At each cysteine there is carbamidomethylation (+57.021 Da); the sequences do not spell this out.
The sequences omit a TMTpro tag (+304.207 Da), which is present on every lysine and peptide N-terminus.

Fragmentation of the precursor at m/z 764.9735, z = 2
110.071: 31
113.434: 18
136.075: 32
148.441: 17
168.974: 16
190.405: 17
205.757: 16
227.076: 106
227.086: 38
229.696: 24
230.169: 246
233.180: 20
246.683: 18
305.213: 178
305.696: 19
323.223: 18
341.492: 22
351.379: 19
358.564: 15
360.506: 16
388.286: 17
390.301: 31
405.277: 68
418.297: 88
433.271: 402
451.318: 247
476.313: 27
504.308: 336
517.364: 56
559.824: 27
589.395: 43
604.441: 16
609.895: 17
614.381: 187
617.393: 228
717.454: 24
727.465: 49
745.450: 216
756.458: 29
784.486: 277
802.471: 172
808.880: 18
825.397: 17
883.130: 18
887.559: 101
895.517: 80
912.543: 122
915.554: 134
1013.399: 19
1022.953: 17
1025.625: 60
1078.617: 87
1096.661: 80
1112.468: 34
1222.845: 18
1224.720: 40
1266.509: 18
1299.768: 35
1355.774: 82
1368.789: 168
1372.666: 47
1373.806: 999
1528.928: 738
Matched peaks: 451.32 (y1) | 614.38 (y2) | 727.47 (y3) | 784.49 (y4) | 912.54 (y5) | 1025.63 (y6) | 1096.66 (y7) | 433.27 (b1) | 504.31 (b2) | 617.39 (b3) | 745.45 (b4) | 802.47 (b5) | 915.55 (b6) | 1078.62 (b7) | 895.52 (y5-NH3) | 405.28 (a1) | 476.31 (a2) | 589.40 (a3) | 717.45 (a4) | 887.56 (a6) | 756.46 (precursor-NH3++) | 1528.93 (precursor) | 136.08 (Y immonium) | 305.21 (cleaved tag)
Possible peptides:
#1 QALQGLYK (99%)
Chemical formula: C58[13C]14H119N13[15N]4O18
Theoretical neutral mass: 1527.9270 Da
Precursor mass error: +3.6 ppm
Share of listed intensity explained: 61%
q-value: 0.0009

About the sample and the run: The protein sample was treated with trypsin for digestion. Spectrometer: Orbitrap Exploris 480. Fragments with a clear isotope pattern were recalculated as singly charged ions.